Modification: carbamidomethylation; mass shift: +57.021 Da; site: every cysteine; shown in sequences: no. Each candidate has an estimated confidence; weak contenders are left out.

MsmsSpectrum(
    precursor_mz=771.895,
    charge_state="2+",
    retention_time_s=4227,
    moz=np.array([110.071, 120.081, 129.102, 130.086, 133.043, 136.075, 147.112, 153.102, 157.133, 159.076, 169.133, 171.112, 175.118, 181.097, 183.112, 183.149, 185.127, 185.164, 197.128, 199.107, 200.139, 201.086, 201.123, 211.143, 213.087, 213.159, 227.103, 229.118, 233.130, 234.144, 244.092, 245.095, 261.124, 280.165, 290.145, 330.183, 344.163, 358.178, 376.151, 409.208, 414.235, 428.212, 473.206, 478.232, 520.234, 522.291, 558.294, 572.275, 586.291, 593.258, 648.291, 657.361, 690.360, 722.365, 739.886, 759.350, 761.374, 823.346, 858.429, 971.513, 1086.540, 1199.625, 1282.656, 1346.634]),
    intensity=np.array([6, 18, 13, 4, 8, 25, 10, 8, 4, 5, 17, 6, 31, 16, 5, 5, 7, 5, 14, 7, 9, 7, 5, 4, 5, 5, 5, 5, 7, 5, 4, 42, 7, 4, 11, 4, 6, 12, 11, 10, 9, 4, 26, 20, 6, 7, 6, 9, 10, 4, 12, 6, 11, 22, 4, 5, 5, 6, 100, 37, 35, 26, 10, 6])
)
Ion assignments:
- 858.43: y8
- 245.10: int PM[+15.9949]
- 971.51: y9
- 1086.54: y10
- 175.12: y1
- 1199.63: y11
- 473.21: int PM[+15.9949]ID
- 722.37: y13++
- 169.13: a2
- 197.13: b2
- 648.29: y6
- 358.18: int PM[+15.9949]I
- 690.36: y13-CH4SO++
- 376.15: int M[+15.9949]ID
- 290.15: y2
- 586.29: int PM[+15.9949]IDL
- 1282.66: y12-CH4SO
- 572.28: b5
- 233.13: int M[+15.9949]I-CO
- 261.12: int M[+15.9949]I
- 520.23: y4
- 344.16: b3
- 171.11: int LG
- 183.15: int LP-CO
- 761.37: y7
- 229.12: int ID
- 201.12: int ID-CO
- 211.14: int LP
- 280.17: b3-CH4SO
Peptide: VPM[+15.9949]IDLPLGATEDR
Certainty: firm
Theoretical neutral mass: 1541.7759 Da | Species: Phaeocystis antarctica | Measured neutral mass: 1541.775 Da

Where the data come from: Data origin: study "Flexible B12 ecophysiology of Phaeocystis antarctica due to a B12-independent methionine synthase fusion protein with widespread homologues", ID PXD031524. organism=Phaeocystis antarctica. Tryptic digests of culture proteins; trap and C18 reverse-phase nano-LC (140 min gradient) on a Q Exactive Orbitrap, data-dependent top-10 MS2, label-free. Enzymatic digestion was performed using trypsin. The instrument used was Q Exactive.